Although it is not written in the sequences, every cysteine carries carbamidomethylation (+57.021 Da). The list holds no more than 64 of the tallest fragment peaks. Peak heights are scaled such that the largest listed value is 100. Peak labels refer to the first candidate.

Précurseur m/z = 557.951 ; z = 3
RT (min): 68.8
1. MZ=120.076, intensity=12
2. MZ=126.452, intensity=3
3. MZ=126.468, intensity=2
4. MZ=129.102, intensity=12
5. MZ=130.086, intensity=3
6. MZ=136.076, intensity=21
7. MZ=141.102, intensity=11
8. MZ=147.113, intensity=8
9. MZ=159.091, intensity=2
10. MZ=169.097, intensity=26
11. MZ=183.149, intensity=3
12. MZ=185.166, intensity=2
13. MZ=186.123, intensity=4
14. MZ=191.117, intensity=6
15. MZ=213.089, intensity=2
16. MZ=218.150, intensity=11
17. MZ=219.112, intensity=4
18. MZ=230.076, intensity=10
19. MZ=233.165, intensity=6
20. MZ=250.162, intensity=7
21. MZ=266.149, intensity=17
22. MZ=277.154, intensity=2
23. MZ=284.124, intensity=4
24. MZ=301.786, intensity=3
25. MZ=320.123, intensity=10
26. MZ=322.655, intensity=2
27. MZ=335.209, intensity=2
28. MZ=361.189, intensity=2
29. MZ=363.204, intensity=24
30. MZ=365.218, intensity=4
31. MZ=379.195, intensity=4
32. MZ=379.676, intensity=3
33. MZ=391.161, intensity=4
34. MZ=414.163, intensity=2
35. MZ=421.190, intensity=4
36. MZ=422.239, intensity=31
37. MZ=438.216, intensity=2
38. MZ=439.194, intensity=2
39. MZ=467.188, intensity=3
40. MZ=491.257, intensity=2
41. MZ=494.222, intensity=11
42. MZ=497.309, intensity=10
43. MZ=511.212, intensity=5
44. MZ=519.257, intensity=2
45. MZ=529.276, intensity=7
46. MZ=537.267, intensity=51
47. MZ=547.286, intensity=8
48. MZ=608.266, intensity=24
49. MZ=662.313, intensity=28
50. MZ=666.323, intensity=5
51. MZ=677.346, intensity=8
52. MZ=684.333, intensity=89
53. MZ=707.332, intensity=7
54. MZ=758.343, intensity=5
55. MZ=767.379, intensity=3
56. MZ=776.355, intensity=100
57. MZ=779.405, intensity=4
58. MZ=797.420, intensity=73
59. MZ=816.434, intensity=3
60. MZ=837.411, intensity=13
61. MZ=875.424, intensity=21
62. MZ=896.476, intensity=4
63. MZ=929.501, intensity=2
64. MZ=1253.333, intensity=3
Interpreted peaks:
* 147.11 = y1
* 797.42 = y6
* 776.36 = b7
* 875.42 = b8
* 129.10 = y1-H2O
* 130.09 = y1-NH3
* 779.41 = y6-H2O
* 758.34 = b7-H2O
* 136.08 = Y immonium
Peptide candidates: {"QFVAENSVVEYMKK": 0.60}

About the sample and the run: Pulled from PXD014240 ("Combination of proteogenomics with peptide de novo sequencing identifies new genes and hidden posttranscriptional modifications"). Sample organism: Sordaria macrospora. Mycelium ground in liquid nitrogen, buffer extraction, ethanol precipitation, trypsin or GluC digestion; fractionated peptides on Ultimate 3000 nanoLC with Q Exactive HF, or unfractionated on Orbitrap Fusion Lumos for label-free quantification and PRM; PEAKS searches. Conditions of this sample: strain: R19027 (wild type); genotype: wild type; genome: PRJNA391581; material: mycelium; time: 7 days; medium: BMM liquid medium; method: trypsin digestion, pH 8. Digestion enzyme: trypsin.